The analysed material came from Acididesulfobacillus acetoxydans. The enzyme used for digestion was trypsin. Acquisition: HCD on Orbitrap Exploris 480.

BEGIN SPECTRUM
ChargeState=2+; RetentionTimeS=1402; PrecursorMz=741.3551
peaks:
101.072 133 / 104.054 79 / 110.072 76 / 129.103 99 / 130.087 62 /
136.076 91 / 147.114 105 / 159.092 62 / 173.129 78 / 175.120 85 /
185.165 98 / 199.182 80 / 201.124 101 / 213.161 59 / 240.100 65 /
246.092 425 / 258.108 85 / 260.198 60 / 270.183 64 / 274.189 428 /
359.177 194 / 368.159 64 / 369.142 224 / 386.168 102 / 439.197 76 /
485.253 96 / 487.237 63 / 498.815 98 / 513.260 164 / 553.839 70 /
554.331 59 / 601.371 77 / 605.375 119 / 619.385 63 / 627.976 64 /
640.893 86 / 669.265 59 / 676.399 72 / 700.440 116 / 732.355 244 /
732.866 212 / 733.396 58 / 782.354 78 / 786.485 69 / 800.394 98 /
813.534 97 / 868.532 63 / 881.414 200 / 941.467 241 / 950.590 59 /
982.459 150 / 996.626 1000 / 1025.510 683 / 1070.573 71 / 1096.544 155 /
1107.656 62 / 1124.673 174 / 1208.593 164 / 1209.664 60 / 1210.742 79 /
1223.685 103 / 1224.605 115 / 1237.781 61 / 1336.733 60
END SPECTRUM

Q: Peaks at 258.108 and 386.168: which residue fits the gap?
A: They sit 128.060 apart, and that matches glutamine (Q) (residue mass 128.059).

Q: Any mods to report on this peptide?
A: No.

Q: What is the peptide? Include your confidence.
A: {"QEQAPQSLDFYR": "99%"}

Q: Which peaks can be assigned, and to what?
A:
* 175.120 = y1
* 485.253 = y3
* 800.394 = y6
* 1025.510 = y8
* 513.260 = y8 2+
* 1096.544 = y9
* 1224.605 = y10
* 258.108 = b2
* 386.168 = b3
* 240.100 = b2-H2O
* 368.159 = b3-H2O
* 369.142 = b3-NH3
* 439.197 = b4-H2O
* 101.072 = a1
* 732.355 = precursor-H2O 2+
* 136.076 = Imm-Y
Another precursor seems to contribute: MNIQPLGDRVVIK, 2+, precursor 741.93. Ions: y1 147.114, b2 246.092, y2 260.198, b3 359.177, b4 487.237, y7 786.485, y9 996.626